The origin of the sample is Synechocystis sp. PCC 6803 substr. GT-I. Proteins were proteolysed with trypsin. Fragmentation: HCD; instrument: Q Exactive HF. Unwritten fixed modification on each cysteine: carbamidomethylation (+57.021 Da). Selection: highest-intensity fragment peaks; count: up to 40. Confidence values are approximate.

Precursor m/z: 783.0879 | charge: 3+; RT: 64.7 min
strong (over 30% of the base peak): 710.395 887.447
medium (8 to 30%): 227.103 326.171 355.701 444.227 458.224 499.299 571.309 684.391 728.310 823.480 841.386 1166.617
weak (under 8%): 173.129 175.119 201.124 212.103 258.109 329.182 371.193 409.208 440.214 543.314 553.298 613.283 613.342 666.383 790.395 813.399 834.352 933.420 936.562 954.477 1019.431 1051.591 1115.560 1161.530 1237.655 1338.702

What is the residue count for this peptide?
Peptide length = 22 residues.

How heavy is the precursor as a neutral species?
Take the m/z, subtract 1.00728, multiply what remains by 3, and you get 2346.242 Da.

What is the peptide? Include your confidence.
SLQELIPEVTADDILPNPAGVR (confidence 99%)

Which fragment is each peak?
a(2)+ (173.129), y(1)+ (175.119), b(2)+ (201.124), internal PN (212.103), internal PE (227.103), internal QE (258.109), internal PEV (326.171), b(3)+ (329.182), y(7)++ (355.701), internal LQE (371.193), b(4)-H2O+ (440.214), b(4)+ (458.224), y(5)+ (499.299), a(5)+ (543.314), b(5)-H2O+ (553.298), b(5)+ (571.309), internal PEVTAD (613.283), y(6)+ (613.342), b(6)-H2O+ (666.383), b(6)+ (684.391), y(7)+ (710.395), y(8)+ (823.480), y(9)+ (936.562), y(10)+ (1051.591), y(11)+ (1166.617), y(12)+ (1237.655), y(13)+ (1338.702)

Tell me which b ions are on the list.
b2, b3, b4, b5 and b6.

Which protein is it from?
Sll1495 protein (sll1495, P74590), residues 326 to 347.

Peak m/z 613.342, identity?
The peak at m/z 613.342 is the ion y(6)+, which here means the last 6 residues (NPAGVR), charge 1+.

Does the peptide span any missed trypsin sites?
Count: 0.